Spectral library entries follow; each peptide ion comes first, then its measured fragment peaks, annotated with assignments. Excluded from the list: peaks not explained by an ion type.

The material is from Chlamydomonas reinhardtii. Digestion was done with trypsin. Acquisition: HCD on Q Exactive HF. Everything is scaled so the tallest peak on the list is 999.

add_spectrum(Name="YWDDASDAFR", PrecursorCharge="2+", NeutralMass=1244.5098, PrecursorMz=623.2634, ions=[(112.087,119,"imm. R-NH3"),(120.081,94,"imm. F"),(136.076,999,"imm. Y"),(158.092,109,"y1-NH3"),(159.091,352,"imm. W"),(175.119,401,"y1"),(305.160,76,"y2-NH3"),(322.154,340,"a2"),(350.149,64,"b2"),(393.225,179,"y3"),(595.281,104,"y5"),(666.322,200,"y6"),(781.343,168,"y7"),(896.373,518,"y8"),(1082.448,79,"y9")])
Match confidence: confident

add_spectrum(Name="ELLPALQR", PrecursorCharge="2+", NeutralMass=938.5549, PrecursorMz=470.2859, ions=[(101.071,16,"imm. Q"),(102.055,86,"a1"),(141.102,53,"internal PA-CO"),(169.097,105,"internal PA"),(175.119,182,"y1"),(215.139,593,"a2"),(225.122,99,"b2-H2O"),(242.150,18,"internal LQ"),(243.134,425,"b2"),(282.180,36,"internal LPA"),(286.150,35,"y2-NH3"),(292.679,472,"y5^2"),(303.177,56,"y2"),(338.207,16,"b3-H2O"),(349.222,18,"y6^2"),(399.235,21,"y3-NH3"),(416.262,129,"y3"),(487.299,184,"y4"),(567.327,55,"y5-NH3"),(584.351,999,"y5"),(697.434,125,"y6")])
Match confidence: confident

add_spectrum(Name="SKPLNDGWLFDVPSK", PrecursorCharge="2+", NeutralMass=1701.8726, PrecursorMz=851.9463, ions=[(120.081,62,"imm. F"),(129.102,999,"y1-H2O"),(130.086,79,"y1-NH3"),(147.113,165,"y1"),(159.092,75,"imm. W"),(169.134,46,"internal VP-CO"),(183.149,296,"internal PL-CO"),(185.092,101,"internal PS"),(197.129,74,"internal VP"),(198.123,77,"b2-H2O"),(199.108,48,"b2-NH3"),(211.144,168,"internal PL"),(216.134,236,"b2"),(228.134,45,"internal LN"),(234.144,180,"y2"),(295.178,43,"b3-H2O"),(313.188,97,"b3"),(325.188,150,"internal PLN"),(331.198,972,"y3"),(430.267,291,"y4"),(440.214,176,"internal PLND"),(545.294,66,"y5"),(683.315,60,"internal PLNDGW"),(692.364,98,"y6"),(744.380,105,"y13^2"),(805.449,74,"y7"),(1048.542,92,"y9"),(1163.554,43,"y10"),(1164.564,49,"y10 13C"),(1273.611,41,"b11"),(1277.613,132,"y11"),(1390.674,42,"y12"),(1487.766,96,"y13")])
Match confidence: confident

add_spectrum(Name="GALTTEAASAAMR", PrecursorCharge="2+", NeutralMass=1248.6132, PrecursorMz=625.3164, ions=[(104.053,196,"imm. M"),(129.066,128,"b2"),(175.119,444,"y1"),(230.114,756,"internal AAS"),(242.149,442,"b3"),(343.198,259,"b4"),(426.234,138,"b5-H2O"),(535.262,387,"y5"),(606.305,621,"y6"),(677.342,999,"y7"),(806.381,642,"y8"),(907.430,876,"y9"),(1008.480,522,"y10")])
Match confidence: confident